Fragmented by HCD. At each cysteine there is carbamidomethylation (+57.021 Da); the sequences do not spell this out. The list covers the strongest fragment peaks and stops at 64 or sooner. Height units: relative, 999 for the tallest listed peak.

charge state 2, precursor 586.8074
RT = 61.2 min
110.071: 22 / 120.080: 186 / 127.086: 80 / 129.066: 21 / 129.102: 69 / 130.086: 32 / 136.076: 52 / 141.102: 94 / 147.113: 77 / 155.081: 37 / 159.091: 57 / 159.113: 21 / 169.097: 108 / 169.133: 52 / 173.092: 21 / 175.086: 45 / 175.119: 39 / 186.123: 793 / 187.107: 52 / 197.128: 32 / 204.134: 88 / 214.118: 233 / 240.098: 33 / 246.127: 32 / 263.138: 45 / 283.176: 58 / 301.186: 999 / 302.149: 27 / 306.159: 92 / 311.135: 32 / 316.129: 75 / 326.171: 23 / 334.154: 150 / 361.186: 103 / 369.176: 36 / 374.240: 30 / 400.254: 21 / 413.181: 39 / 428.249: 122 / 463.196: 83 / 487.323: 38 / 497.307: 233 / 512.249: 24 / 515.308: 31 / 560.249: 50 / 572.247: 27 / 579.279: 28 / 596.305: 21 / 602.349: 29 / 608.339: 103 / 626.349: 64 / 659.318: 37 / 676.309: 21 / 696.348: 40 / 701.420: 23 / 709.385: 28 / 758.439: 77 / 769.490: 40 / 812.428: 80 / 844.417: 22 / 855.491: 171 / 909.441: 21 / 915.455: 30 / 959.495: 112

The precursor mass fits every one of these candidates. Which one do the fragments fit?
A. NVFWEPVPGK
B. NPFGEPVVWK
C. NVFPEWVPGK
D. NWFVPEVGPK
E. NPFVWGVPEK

Candidate A. The b and y ion matches total 11 for A, 1 for B, 8 for C, 4 for D and 1 for E.

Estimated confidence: secure, 99%
Assignments:
y1	147.113
y2	204.134
y3	301.186
y4	400.254
y5	497.307
y6	626.349
y7	812.428
y8	959.495
b2	214.118
b3	361.186
b5	676.309
y1-H2O	129.102
y1-NH3	130.086
y2-NH3	187.107
y3-H2O	283.176
y6-H2O	608.339
a2	186.123
internal-PG-CO	127.086
internal-PG	155.081
internal-PV-CO	169.133
internal-PV	197.128
internal-FW-CO	306.159
internal-WE	316.129
internal-EPV	326.171
internal-FW	334.154
internal-WEP	413.181
internal-FWE	463.196
internal-WEPV	512.249
internal-FWEP	560.249
F immonium	120.080
W immonium	159.091